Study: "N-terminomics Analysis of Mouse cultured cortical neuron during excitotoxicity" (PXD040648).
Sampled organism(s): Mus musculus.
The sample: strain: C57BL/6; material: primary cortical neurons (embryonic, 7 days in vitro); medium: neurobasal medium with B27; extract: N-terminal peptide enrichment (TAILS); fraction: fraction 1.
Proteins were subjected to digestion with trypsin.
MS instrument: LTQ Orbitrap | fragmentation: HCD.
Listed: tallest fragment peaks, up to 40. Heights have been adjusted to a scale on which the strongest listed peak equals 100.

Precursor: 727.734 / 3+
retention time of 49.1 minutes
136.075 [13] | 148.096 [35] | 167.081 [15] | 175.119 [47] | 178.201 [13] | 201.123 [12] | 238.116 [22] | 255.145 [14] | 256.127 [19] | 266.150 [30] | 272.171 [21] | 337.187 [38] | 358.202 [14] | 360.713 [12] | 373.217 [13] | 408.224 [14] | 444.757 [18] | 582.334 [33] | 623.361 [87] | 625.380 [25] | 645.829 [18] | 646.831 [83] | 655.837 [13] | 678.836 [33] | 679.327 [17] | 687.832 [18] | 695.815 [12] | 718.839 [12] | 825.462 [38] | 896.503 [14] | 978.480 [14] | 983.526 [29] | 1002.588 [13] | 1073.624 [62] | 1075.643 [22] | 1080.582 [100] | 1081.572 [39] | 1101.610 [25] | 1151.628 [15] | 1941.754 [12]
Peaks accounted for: 175.119 y1; 272.171 y2; 582.334 y6; 825.462 y9; 896.503 y10; 983.526 y11; 1080.582 y12; 1151.628 y13; 623.361 b6; 360.713 b7(2+); 444.757 b9(2+); 1101.610 b12; 255.145 y2-NH3; 1073.624 a12; 256.127 APS internal; 266.150 PPA internal; 337.187 PPAA internal; 408.224 PPAAA internal
Peptide: (me2)-RAPAAQPPAAAAPSAVGSPAAAPR, probability 0.40 or something else, probability 0.60